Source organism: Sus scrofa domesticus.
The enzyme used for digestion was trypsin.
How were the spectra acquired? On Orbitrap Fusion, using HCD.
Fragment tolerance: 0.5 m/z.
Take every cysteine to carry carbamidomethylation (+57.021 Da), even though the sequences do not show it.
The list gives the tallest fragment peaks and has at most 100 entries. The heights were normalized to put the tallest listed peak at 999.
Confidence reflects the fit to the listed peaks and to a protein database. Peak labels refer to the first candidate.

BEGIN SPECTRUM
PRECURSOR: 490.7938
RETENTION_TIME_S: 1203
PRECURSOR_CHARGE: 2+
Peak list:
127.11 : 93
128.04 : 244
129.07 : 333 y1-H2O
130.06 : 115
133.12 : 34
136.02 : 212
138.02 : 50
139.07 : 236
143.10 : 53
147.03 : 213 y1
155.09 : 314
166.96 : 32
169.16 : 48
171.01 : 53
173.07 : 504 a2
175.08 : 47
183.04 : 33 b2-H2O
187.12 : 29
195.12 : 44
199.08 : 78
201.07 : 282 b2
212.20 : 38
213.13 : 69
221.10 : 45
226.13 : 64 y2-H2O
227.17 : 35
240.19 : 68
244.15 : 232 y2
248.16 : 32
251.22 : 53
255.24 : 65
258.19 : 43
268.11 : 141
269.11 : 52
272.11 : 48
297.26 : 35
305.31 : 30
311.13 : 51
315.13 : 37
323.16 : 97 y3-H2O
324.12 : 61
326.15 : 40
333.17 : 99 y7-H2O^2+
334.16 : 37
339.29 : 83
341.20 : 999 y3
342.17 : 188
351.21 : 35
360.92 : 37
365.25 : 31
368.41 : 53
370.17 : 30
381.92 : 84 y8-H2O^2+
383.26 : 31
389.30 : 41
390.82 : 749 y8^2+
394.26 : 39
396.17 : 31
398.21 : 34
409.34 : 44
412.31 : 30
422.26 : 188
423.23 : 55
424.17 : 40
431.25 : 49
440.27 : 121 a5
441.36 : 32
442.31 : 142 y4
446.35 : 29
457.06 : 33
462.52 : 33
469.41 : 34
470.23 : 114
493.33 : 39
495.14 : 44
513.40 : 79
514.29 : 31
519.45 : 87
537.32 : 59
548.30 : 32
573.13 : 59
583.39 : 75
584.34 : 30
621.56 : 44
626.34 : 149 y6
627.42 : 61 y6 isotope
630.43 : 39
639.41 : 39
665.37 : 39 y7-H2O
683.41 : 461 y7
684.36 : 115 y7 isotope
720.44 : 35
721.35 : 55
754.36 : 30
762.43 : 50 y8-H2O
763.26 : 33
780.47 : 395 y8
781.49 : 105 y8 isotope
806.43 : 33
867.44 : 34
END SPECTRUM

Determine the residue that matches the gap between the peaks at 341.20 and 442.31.
A gap of 101.11 fits threonine (T), residue mass 101.05.

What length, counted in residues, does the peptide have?
Length: 10 residues.

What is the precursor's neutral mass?
979.573 Da, the result of (m/z minus 1.00728) times 2.

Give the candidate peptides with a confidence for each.
VTPGLATPPK (near certain, 99%)

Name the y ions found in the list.
y1, y2, y3, y4, y6, y7 and y8.

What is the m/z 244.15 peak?
m/z 244.15, ion y2, the last 2 residues (PK), charge 1+.